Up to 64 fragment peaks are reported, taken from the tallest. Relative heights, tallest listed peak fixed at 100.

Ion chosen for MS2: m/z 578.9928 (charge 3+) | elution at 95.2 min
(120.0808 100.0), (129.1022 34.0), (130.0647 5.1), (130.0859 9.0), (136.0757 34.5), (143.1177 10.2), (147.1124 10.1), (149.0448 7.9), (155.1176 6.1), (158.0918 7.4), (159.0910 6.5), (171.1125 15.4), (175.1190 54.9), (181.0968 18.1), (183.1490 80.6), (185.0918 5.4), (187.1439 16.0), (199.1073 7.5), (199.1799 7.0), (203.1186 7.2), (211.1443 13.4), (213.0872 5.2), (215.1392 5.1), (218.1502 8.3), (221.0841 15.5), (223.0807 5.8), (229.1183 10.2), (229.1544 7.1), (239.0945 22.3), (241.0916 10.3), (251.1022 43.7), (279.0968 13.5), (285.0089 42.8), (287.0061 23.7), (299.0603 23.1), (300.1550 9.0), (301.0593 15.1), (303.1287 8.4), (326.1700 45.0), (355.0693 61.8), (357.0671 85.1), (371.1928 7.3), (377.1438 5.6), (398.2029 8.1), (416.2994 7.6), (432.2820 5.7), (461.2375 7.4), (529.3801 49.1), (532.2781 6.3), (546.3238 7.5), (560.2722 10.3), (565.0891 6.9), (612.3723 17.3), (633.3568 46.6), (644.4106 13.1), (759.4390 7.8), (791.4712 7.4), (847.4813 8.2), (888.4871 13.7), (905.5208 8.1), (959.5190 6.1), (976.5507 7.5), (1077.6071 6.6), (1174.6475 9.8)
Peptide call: KAVEALFETISNTLAK (confidence 99%)
Molecular formula: C78H131N19O25; Mass error: +0.1 ppm; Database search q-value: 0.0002; Measured neutral mass: 1733.957 Da; Residues whose order the peaks leave open: K1-L6, T9-I10, T13-L14
Peak assignments:
mz,ion
120.0808,F immonium
129.1022,y1-H2O
130.0859,y1-NH3
147.1124,y1
218.1502,y2
300.1550,internal AVE
303.1287,internal SNT
371.1928,internal AVEA
432.2820,y4
461.2375,internal EALF
546.3238,y5
612.3723,b6
633.3568,y6
759.4390,b7
847.4813,y8
888.4871,b8

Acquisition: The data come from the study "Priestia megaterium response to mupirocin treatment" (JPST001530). Sample from Priestia megaterium NBRC 15308 = ATCC 14581. Sample details: strain: NBRC 15308 (ATCC 14581). Proteolysis was carried out with trypsin. Recorded on Q Exactive.